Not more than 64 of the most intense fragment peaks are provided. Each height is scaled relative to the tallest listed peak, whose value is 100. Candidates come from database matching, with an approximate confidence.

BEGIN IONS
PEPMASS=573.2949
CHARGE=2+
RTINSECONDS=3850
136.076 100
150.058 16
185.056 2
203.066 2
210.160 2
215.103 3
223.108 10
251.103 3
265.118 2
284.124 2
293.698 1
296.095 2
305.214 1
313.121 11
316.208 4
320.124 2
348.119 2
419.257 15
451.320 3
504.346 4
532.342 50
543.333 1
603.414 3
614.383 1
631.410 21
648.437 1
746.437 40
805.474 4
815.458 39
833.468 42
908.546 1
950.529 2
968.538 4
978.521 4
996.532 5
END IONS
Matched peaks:
ion	m/z
immonium Y	136.076
y1	150.058
DS-H2O internal	185.056
DS internal	203.066
VD internal	215.103
SY-CO internal	223.108
SY internal	251.103
tag ion	305.214
y2	313.121
b1	419.257
a2	504.346
b2	532.342
a3	603.414
b3-NH3	614.383
b3	631.410
b4	746.437
a5	805.474
b5-H2O	815.458
b5	833.468
a6	968.538
b6-H2O	978.521
b6	996.532
Match: (+304.21)-NLVDSYM, 99%
Chemical formula: C44[13C]7H81N9[15N]2O16S
Explained intensity: 94%
Bonds covered: 6 of 6
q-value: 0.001
Peptide ends: one end was not made by the enzyme

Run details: Sample species: Mus musculus. Recorded for this sample: extract: streptavidin-enriched biotinylated proteins; fraction: fraction 3. The digest was prepared with trypsin. The experiment used HCD for fragmentation.